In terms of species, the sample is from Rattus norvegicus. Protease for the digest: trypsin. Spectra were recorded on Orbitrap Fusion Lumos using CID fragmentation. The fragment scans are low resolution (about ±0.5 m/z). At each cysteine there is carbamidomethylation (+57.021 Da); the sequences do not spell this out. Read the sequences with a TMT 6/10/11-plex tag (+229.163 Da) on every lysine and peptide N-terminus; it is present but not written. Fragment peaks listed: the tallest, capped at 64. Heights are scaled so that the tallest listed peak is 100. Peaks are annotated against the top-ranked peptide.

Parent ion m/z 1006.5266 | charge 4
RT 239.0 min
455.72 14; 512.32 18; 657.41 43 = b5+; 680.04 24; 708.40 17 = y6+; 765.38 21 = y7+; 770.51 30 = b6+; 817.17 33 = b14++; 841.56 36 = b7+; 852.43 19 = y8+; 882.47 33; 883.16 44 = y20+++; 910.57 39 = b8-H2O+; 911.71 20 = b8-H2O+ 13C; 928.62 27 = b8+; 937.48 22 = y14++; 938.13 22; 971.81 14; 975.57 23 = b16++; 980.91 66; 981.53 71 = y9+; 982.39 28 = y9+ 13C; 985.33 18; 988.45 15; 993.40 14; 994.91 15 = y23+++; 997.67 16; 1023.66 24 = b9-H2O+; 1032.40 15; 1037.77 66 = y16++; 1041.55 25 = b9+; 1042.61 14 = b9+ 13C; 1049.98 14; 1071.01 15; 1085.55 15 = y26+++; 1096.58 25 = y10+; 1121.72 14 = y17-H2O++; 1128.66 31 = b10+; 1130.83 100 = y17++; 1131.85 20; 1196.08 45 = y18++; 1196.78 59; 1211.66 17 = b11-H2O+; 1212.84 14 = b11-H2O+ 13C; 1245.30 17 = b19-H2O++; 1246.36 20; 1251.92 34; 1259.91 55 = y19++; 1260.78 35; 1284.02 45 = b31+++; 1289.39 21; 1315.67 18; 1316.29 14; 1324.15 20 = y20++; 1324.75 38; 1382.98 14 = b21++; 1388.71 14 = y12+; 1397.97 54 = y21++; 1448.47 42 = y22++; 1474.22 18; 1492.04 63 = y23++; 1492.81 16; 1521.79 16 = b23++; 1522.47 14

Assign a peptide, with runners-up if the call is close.
IGGSILASLSTFQQMWISKQEYDESGPSIVHR [almost certain, 99%]

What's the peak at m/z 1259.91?
m/z 1259.91 is labelled y19++, which refers to the last 19 residues (QMWISKQEYDESGPSIVHR), charge 2+.